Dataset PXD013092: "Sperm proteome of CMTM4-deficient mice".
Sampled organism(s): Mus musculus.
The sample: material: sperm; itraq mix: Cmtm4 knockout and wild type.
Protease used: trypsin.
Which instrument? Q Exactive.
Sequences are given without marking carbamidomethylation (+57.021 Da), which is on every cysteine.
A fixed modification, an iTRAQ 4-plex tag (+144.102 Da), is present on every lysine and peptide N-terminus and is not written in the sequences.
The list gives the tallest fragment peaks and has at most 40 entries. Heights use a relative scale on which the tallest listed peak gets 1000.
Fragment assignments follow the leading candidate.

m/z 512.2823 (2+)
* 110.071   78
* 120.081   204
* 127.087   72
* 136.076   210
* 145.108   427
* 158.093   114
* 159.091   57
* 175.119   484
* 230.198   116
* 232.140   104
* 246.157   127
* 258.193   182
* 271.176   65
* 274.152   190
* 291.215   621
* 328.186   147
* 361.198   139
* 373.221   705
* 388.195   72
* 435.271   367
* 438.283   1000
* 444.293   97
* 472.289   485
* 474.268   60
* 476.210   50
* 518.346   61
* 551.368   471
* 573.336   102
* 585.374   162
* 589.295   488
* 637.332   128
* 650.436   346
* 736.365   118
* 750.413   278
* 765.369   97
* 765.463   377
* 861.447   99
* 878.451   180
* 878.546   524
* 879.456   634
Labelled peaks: 175.119 = y1 +R, 435.271 = y3 +FL, 637.332 = y5 +SD, 750.413 = y6 +L, 274.152 = b1 +E, 474.268 = b3 +LS, 589.295 = b4 +D, 736.365 = b5 +F, 158.093 = y1-NH3, 271.176 = y2-NH3, 246.157 = a1, 120.081 = Imm-F, 145.108 = intact tag
Call: ELSDFLR 80%; EISDFLR 15%
Mass alone cannot separate the I and L versions.